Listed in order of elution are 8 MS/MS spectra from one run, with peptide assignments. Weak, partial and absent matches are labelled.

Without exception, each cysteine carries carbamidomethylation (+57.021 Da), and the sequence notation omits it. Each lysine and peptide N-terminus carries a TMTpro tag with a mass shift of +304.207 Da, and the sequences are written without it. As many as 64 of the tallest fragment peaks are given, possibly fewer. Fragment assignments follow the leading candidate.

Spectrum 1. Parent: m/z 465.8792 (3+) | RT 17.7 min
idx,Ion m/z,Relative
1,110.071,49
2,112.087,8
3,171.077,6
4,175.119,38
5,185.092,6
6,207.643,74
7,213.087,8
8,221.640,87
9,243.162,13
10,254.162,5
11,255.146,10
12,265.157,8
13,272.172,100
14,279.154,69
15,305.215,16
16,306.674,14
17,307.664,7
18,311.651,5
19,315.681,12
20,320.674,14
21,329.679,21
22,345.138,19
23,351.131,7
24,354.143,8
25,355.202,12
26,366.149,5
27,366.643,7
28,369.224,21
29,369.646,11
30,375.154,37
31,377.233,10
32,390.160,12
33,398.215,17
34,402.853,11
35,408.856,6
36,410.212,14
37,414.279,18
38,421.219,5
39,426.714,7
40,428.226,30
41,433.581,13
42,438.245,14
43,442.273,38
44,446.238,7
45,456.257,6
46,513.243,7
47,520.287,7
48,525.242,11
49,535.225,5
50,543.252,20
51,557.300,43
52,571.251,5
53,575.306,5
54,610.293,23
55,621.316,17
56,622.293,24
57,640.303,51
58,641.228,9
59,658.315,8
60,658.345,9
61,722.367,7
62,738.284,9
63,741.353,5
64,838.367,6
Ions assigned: 175.119 is y1, 272.172 is y2, 641.228 is y5, 738.284 is y6, 369.646 is y6 2+, 442.273 is b1, 221.640 is b1 2+, 557.300 is b2, 279.154 is b2 2+, 658.345 is b3, 329.679 is b3 2+, 254.162 is y2-H2O, 255.146 is y2-NH3, 428.226 is y4-H3PO4, 543.252 is y5-H3PO4, 640.303 is y6-H3PO4, 741.353 is y7-H3PO4, 320.674 is b3-H2O 2+, 426.714 is b5-H2O 2+, 414.279 is a1, 185.092 is internal-PD-CO, 213.087 is internal-PD, 110.071 is H immonium, 112.087 is R-NH3 immonium, 305.215 is cleaved tag
Top hit: HDTPDSS(ph)PR 90%; alternatively HDTPDS(ph)SPR 5%
Same sequence; the site is what is uncertain.
Matched intensity: 58%
Backbone bonds with an ion: 6 of 8
Organism: Homo sapiens
Stretches of unproven order: D5-S7

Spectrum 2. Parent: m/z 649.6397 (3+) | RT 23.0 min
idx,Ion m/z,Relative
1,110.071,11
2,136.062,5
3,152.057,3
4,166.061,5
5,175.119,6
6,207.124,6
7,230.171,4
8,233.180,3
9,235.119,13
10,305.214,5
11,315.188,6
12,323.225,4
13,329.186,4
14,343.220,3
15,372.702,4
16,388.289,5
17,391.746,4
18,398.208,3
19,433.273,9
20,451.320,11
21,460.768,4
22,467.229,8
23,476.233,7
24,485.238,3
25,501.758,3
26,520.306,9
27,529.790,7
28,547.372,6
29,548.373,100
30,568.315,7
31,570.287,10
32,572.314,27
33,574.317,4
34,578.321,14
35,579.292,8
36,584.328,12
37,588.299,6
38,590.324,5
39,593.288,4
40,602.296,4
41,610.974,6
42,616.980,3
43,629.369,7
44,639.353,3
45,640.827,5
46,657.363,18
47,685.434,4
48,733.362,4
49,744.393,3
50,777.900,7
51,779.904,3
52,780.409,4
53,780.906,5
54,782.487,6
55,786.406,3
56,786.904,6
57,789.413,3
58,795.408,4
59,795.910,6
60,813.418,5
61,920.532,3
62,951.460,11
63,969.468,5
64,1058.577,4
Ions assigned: 451.320 is y1, 548.373 is y2, 685.434 is y3, 343.220 is y3 2+, 782.487 is y4, 391.746 is y4 2+, 433.273 is b1, 520.306 is b2, 657.363 is b3, 329.186 is b3 2+, 744.393 is b4, 372.702 is b4 2+, 639.353 is b3-H2O, 813.418 is b5-H3PO4, 629.369 is a3, 616.980 is prec-H3PO4 3+, 207.124 is internal-PH-CO, 235.119 is internal-PH, 110.071 is H immonium, 305.214 is cleaved tag
Top hit: QSHSS(ph)SS(ph)PHPK 65%; alternatively QSHSSS(ph)S(ph)PHPK 20%; alternatively QSHSS(ph)S(ph)SPHPK 15%
Same sequence; the site is what is uncertain.
Organism: Homo sapiens

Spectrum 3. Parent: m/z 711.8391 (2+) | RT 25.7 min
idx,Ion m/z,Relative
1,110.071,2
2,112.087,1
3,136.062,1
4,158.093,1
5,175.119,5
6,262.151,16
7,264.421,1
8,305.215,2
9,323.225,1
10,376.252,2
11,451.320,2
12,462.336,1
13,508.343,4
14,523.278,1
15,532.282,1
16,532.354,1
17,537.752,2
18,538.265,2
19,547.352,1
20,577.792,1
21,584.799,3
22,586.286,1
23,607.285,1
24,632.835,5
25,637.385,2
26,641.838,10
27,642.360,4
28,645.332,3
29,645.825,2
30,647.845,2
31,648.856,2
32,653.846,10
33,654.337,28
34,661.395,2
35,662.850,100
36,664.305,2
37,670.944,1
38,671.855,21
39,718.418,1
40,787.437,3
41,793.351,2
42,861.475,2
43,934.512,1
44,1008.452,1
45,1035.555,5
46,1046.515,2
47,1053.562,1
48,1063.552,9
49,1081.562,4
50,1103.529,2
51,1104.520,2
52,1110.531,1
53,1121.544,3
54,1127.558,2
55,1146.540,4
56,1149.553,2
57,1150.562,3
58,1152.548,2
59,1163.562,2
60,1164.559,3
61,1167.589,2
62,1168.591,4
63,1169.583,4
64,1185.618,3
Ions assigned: 175.119 is y1, 262.151 is y2, 538.265 is y4, 376.252 is b1, 532.354 is b2, 661.395 is b3, 718.418 is b4, 158.093 is y1-NH3, 607.285 is y5-H3PO4, 664.305 is y6-H3PO4, 793.351 is y7-H3PO4, 787.437 is b5-H3PO4, 934.512 is b6-H3PO4, 1063.552 is b7-H3PO4, 532.282 is b7-H3PO4 2+, 662.850 is prec-H3PO4 2+, 112.087 is R-NH3 immonium, 305.215 is cleaved tag
Top hit: AREGS(ph)FESR 99%
Matched intensity: 48%
Backbone bonds with an ion: 7 of 8
Organism: Homo sapiens
Stretches of unproven order: F6-E7

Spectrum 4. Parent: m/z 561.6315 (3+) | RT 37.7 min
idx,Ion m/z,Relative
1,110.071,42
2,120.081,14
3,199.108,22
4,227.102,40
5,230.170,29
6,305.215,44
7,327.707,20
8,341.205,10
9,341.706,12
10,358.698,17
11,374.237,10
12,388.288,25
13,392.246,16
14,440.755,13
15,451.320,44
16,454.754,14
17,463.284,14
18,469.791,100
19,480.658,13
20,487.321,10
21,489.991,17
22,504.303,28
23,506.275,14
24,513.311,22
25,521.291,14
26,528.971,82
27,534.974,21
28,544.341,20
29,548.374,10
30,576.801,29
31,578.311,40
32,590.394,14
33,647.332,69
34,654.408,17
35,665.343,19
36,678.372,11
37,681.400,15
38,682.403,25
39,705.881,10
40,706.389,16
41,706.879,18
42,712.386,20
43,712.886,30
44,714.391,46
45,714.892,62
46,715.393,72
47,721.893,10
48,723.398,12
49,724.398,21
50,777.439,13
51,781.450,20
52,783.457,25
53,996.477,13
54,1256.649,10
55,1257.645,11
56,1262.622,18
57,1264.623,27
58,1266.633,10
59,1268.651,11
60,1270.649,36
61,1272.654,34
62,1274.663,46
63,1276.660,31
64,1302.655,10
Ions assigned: 451.320 is y1, 469.791 is y5 2+, 392.246 is b1, 463.284 is b2, 578.311 is b3, 590.394 is y2-NH3, 504.303 is y6-H3PO4 2+, 647.332 is b4-H3PO4, 528.971 is prec-H3PO4 3+, 120.081 is F immonium, 305.215 is cleaved tag
Top hit: SADS(ph)PSFRK 95%
Matched intensity: 29%
Backbone bonds with an ion: 5 of 8
Organism: Homo sapiens
Stretches of unproven order: P5-R8

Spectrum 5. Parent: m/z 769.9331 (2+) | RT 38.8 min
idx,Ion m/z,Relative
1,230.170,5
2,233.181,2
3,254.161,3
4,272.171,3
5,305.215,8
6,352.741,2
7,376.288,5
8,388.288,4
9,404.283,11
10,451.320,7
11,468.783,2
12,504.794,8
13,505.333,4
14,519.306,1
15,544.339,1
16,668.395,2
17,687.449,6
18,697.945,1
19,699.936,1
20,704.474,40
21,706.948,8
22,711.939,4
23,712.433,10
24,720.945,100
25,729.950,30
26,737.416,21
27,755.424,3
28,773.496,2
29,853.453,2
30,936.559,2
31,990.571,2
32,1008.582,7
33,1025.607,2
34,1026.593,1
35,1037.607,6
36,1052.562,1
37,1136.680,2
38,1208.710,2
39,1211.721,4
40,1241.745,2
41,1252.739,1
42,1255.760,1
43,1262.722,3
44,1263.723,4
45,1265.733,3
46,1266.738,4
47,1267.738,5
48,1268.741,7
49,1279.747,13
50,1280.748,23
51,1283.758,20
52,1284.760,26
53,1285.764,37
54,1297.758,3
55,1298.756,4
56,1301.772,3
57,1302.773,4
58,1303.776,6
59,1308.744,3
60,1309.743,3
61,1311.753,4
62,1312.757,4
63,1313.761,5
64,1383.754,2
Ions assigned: 451.320 is y1, 704.474 is y3, 404.283 is b1, 505.333 is b2, 668.395 is b3, 687.449 is y3-NH3, 773.496 is y4-H3PO4, 936.559 is y5-H3PO4, 468.783 is y5-H3PO4 2+, 1037.607 is y6-H3PO4, 519.306 is y6-H3PO4 2+, 737.416 is b4-H3PO4, 990.571 is b6-H3PO4, 376.288 is a1, 720.945 is prec-H3PO4 2+, 254.161 is internal-PR, 305.215 is cleaved tag
Top hit: VTYS(ph)PRK 98%
Matched intensity: 43%
Backbone bonds with an ion: 5 of 6
Organism: Homo sapiens
Stretches of unproven order: P5-R6

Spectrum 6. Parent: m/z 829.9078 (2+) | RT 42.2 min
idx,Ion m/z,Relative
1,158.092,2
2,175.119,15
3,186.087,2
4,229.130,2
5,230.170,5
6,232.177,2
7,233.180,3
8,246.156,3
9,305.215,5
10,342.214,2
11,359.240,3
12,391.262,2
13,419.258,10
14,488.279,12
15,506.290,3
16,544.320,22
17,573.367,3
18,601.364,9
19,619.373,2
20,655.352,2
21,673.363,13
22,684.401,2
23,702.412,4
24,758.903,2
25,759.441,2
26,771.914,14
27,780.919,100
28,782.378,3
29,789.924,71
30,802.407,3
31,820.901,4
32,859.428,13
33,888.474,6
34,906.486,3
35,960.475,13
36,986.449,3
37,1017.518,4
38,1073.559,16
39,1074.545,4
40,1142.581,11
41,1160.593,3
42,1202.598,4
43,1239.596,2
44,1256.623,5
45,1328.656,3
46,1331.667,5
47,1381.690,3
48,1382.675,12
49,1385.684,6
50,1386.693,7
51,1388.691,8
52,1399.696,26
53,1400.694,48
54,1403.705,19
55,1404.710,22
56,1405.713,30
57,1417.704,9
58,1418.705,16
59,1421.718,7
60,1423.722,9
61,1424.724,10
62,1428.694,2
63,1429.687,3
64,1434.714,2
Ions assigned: 175.119 is y1, 246.156 is y2, 359.240 is y3, 544.320 is y5, 673.363 is y6, 802.407 is y7, 859.428 is y8, 960.475 is y9, 1073.559 is y10, 419.258 is b1, 986.449 is b6, 158.092 is y1-NH3, 229.130 is y2-NH3, 342.214 is y3-NH3, 655.352 is y6-H2O, 1142.581 is y11-H3PO4, 488.279 is b2-H3PO4, 601.364 is b3-H3PO4, 702.412 is b4-H3PO4, 782.378 is b4-H2O, 888.474 is b6-H3PO4, 1017.518 is b7-H3PO4, 1074.545 is b8-H3PO4, 1202.598 is b9-H3PO4, 391.262 is a1, 780.919 is prec-H3PO4 2+, 820.901 is prec-H2O 2+, 186.087 is internal-GQ, 305.215 is cleaved tag
Top hit: NS(ph)LTGEEGQLAR 99%
Matched intensity: 44%
Backbone bonds with an ion: 10 of 11
Organism: Homo sapiens
Stretches of unproven order: G8-Q9

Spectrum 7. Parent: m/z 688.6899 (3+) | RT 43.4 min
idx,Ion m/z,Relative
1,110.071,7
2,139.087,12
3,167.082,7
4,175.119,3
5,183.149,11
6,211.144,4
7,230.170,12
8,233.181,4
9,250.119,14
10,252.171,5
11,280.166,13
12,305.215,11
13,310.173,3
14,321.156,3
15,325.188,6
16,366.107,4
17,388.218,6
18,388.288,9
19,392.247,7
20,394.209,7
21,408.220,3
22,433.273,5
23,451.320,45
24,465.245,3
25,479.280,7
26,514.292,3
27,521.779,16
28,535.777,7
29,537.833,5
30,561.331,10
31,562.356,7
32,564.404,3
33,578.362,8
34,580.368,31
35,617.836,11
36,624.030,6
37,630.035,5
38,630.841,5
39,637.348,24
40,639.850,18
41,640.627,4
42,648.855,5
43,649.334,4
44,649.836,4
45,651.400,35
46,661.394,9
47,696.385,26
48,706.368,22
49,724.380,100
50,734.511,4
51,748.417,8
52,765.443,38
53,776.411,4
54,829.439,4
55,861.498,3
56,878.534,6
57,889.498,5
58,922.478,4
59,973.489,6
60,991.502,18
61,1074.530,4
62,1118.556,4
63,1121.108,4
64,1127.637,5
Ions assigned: 451.320 is y1, 580.368 is y2, 651.400 is y3, 765.443 is y4, 878.534 is y5, 392.247 is b1, 479.280 is b2, 637.348 is b4, 724.380 is b5, 922.478 is b7, 562.356 is y2-H2O, 748.417 is y4-NH3, 861.498 is y5-NH3, 706.368 is b5-H2O, 991.502 is b8-H3PO4, 696.385 is a5, 183.149 is internal-PL-CO, 211.144 is internal-PL, 325.188 is internal-PLN, 366.107 is internal-PTS(ph), 305.215 is cleaved tag
Top hit: SSTGSPTS(ph)PLNAEK 95%
Matched intensity: 60%
Backbone bonds with an ion: 10 of 13
Organism: Homo sapiens
Stretches of unproven order: T3-G4, P6-T7, S8-P9

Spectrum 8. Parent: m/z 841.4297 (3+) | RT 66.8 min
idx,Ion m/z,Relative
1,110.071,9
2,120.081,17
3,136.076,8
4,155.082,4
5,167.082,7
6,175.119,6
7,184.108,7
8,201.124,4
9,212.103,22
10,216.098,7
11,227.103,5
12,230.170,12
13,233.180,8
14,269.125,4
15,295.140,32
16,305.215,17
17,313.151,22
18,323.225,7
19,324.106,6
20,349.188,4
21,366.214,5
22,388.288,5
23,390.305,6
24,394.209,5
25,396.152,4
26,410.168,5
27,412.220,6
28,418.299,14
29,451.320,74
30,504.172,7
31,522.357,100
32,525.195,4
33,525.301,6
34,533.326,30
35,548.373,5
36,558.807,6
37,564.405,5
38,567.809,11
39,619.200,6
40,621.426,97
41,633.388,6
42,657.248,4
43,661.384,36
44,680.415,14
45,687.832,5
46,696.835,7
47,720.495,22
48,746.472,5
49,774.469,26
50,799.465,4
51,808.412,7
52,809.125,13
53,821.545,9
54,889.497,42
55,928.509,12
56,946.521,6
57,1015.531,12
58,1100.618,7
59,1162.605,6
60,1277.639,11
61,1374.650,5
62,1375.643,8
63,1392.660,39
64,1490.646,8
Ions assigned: 451.320 is y1, 522.357 is y2, 621.426 is y3, 720.495 is y4, 821.545 is y5, 418.299 is b1, 533.326 is b2, 661.384 is b3, 774.469 is b4, 889.497 is b5, 946.521 is b6, 1490.646 is b10, 928.509 is b6-H2O, 1015.531 is b7-H3PO4, 1162.605 is b8-H3PO4, 1277.639 is b9-H3PO4, 1392.660 is b10-H3PO4, 390.305 is a1, 633.388 is a3, 746.472 is a4, 184.108 is internal-PN-CO, 201.124 is internal-TV, 212.103 is internal-PN, 216.098 is internal-NT, 295.140 is internal-PNT-H2O, 313.151 is internal-PNT, 412.220 is internal-PNTV, 120.081 is F immonium, 305.215 is cleaved tag
Top hit: LDQLDGS(ph)FDDPNTVVAK 99%
Matched intensity: 75%
Backbone bonds with an ion: 12 of 16
Organism: Homo sapiens
Stretches of unproven order: S7-D10, P11-N12

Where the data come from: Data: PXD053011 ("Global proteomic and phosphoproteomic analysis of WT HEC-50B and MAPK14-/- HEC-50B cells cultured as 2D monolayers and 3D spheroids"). The biological material was derived from Homo sapiens. Conditions of this sample: strain: HEC-50B; material: cells; time: 12 days culture; extract: phosphopeptides (Fe-NTA enrichment); mixed conditions: wild type and MAPK14 knockout, 2D monolayer and 3D spheroid; fraction: 3. The digesting enzyme was trypsin. Acquisition: HCD on Orbitrap Exploris 480.